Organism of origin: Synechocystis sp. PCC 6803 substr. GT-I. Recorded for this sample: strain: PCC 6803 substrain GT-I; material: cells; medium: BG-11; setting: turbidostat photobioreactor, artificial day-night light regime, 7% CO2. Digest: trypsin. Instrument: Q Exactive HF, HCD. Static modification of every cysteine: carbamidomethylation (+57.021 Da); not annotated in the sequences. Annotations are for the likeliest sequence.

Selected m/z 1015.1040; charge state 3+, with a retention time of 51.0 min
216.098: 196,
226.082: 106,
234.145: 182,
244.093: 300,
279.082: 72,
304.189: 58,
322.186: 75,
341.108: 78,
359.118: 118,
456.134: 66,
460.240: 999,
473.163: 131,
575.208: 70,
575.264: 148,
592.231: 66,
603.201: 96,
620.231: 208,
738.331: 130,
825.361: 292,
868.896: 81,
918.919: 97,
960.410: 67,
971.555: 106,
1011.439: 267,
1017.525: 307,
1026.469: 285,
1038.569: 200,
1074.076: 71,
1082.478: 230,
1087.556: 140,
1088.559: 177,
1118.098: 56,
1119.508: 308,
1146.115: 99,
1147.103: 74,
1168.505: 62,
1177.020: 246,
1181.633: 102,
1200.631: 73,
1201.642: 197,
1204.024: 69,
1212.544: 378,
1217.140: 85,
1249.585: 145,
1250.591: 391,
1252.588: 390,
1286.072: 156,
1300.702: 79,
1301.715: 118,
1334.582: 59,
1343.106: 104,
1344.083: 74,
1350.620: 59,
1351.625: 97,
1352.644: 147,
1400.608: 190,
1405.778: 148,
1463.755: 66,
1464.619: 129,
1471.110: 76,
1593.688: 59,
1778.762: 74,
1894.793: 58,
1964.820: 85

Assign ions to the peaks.
y4 = 460.240, y11 = 1252.588, y21++ = 1212.544, y19++ = 1119.508, b2 = 244.093, y7 = 825.361, y18++ = 1026.469, y8 = 1011.439, y20++ = 1177.020, y9 = 1082.478, b5 = 620.231, a2 = 216.098, y24++ = 1400.608, y2 = 234.145, y22++ = 1286.072, y5 = 575.264, b4 = 473.163, y6 = 738.331, b12 = 1464.619, b3 = 359.118, b2-H2O = 226.082, y23++ = 1343.106, y16++ = 918.919, b5-NH3 = 603.201, b3-H2O = 341.108, y21-NH3++ = 1204.024, b4-NH3 = 456.134, y20-NH3++ = 1168.505, y23-NH3++ = 1334.582

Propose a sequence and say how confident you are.
1) NEDNFADWSQTRDPDGLAWSYDPESK (prob. 99%)

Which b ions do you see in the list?
b2, b3, b4, b5 and b12.

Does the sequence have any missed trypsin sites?
Cleavage did not occur after R12; the total is 1.